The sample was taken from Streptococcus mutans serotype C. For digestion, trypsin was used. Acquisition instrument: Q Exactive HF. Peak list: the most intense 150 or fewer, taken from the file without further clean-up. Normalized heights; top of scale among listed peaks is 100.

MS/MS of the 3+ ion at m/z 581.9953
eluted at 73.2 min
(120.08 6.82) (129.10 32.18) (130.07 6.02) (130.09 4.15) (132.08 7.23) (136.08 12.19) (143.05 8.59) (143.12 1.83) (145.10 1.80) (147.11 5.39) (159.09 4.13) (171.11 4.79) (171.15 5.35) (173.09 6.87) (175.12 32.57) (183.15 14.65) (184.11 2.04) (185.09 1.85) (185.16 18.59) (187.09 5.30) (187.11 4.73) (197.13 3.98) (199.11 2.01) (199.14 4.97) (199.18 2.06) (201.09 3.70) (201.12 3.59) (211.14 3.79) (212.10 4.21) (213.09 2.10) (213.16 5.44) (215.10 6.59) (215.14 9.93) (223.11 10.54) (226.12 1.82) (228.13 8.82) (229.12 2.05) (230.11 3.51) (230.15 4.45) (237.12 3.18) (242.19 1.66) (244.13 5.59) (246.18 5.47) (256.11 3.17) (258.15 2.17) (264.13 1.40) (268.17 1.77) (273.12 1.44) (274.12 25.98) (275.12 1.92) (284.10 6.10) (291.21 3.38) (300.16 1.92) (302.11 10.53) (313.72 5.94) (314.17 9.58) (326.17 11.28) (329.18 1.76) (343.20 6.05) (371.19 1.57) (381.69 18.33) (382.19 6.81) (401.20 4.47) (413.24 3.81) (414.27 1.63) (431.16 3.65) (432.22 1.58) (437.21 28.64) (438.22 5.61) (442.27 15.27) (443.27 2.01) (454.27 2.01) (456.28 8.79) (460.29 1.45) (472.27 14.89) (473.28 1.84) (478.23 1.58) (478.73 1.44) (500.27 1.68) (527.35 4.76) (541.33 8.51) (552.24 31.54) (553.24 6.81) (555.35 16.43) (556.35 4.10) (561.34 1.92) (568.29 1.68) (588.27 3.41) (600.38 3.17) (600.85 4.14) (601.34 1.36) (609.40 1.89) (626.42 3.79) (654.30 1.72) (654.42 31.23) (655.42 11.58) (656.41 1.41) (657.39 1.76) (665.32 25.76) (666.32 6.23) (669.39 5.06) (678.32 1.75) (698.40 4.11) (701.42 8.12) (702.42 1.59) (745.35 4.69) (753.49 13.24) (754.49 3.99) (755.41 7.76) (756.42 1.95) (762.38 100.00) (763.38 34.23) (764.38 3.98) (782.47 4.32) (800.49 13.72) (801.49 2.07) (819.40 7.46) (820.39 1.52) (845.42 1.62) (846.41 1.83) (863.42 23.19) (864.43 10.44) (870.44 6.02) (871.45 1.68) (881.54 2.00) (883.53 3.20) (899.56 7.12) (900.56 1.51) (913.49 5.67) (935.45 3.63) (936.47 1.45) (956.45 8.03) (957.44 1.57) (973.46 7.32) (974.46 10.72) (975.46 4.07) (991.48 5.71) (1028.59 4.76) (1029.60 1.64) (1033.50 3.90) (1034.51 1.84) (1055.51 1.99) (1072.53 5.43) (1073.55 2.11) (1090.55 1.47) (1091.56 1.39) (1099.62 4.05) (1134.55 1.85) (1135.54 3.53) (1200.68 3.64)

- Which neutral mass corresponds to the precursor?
  1742.964 Da, found by subtracting 1.00728 from the m/z and multiplying the difference by 3.

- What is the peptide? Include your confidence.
  VLKDVVVQTPLDFDR
Confidence in the match: 0.99

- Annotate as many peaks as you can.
  y1 = 175.12; y3 = 437.21; y4 = 552.24; y5 = 665.32; y6 = 762.38; y6++ = 381.69; y7 = 863.42; y7++ = 432.22; y8 = 991.48; y9 = 1090.55; b2 = 213.16; b4 = 456.28; b5 = 555.35; b6 = 654.42; b7 = 753.49; b8 = 881.54; y2-NH3 = 273.12; y6-NH3 = 745.35; y7-H2O = 845.42; y7-NH3 = 846.41; y8-H2O = 973.46; y8-NH3 = 974.46; y9-H2O = 1072.53; a2 = 185.16; a5 = 527.35; a6 = 626.42; int TP-CO = 171.11; int VV-CO = 171.15; int PL-CO = 183.15; int DV-CO = 187.11; int TP = 199.11; int VV = 199.14; int LD-CO = 201.12; int PL = 211.14; int QT-H2O = 212.10; int DV = 215.10; int VQ = 228.13; int LD = 229.12; int QT = 230.11; int LK = 242.19; int KD = 244.13; int DVV = 314.17; int PLD = 326.17; int VQT = 329.18; int KDV = 343.20; int DVVV = 413.24; int KDVV = 442.27; int PLDFD = 588.27; Imm-F = 120.08; y6++ M+1 = 382.19; y3 M+1 = 438.22; int KDVV M+1 = 443.27; b5 M+1 = 556.35; b6 M+1 = 655.42; b7 M+1 = 754.49; y6 M+1 = 763.38; y6 M+2 = 764.38; y7 M+1 = 864.43; y8-NH3 M+1 = 975.46; y9 M+1 = 1091.56
Likely interfering peptide: DWEITAEVVTKPEVK, 3+, precursor 581.98. Ions: y1 = 147.11; y2 = 246.18; b2 = 302.11; b3 = 431.16; y4 = 472.27; y6 = 701.42; y7 = 800.49; y8 = 899.56; y9 = 1028.59; y11 = 1200.68